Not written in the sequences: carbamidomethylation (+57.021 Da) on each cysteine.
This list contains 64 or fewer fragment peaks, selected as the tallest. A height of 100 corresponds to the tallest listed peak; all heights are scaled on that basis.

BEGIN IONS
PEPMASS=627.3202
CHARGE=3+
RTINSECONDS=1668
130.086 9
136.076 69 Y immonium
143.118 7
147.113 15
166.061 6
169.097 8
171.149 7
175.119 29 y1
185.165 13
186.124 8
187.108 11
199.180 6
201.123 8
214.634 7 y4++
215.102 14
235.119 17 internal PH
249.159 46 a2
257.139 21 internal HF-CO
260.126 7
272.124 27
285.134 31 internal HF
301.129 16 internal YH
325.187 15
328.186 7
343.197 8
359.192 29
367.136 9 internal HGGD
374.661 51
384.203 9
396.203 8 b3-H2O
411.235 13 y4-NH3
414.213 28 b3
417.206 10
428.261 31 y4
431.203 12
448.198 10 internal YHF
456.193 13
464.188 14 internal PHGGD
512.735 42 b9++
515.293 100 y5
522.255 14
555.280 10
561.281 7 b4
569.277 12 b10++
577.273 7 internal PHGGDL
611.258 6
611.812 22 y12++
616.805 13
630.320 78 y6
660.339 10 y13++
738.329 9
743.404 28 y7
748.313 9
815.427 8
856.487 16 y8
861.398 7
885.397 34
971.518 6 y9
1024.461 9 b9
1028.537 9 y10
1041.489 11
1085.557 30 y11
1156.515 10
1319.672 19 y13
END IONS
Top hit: LYHFPHGGDLIDSPGVR
Conf.: almost certain
Calculated mass: 1878.9377 Da
Error: +0.6 ppm
Share of listed intensity explained: 63%
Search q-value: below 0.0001

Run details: The sample was prepared from Aliivibrio salmonicida LFI1238. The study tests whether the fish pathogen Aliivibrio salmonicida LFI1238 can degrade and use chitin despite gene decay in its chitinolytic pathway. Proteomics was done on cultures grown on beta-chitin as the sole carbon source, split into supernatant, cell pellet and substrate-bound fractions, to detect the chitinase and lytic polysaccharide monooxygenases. Recorded for this sample: strain: LFI1238; medium: minimal medium with 1% beta-chitin as sole carbon source; time: mid-exponential phase. Protease: trypsin. The instrument was Q Exactive, and the fragmentation method was HCD.